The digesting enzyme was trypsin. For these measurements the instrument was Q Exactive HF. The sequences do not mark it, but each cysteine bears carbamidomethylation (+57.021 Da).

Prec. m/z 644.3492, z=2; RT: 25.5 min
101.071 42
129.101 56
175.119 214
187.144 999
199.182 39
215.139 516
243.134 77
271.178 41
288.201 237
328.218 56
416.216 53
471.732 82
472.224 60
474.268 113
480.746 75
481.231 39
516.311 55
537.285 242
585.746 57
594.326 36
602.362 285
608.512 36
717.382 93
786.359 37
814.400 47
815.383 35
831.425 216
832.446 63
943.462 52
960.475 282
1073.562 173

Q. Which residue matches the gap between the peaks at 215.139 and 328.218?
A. The interval measures 113.079 and matches leucine or isoleucine (L/I), residue mass 113.084.

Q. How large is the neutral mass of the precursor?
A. Neutral mass: 1286.684 Da; formula: (m/z − 1.00728) × 2.

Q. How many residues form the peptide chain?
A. Residues: 11.

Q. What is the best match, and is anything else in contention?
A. {"TIIENDKGEIR": 0.99}

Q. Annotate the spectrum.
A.
mz,ion
175.12,y1
288.20,y2
474.27,y4
602.36,y5
717.38,y6
831.43,y7
416.22,y7++
960.48,y8
480.75,y8++
1073.56,y9
537.29,y9++
215.14,b2
328.22,b3
271.18,y2-NH3
814.40,y7-NH3
943.46,y8-NH3
471.73,y8-H2O++
472.22,y8-NH3++
187.14,a2
243.13,int IE

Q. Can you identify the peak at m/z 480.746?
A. It is y8++ at m/z 480.746: the last 8 residues (ENDKGEIR), charge 2+.

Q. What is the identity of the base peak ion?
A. What appears at m/z 187.144 is a2, namely the first 2 residues (TI), charge 1+, minus CO.

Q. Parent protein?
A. Protein translocase subunit SecA (secA, Q04J70, Streptococcus pneumoniae), residues 7 to 17.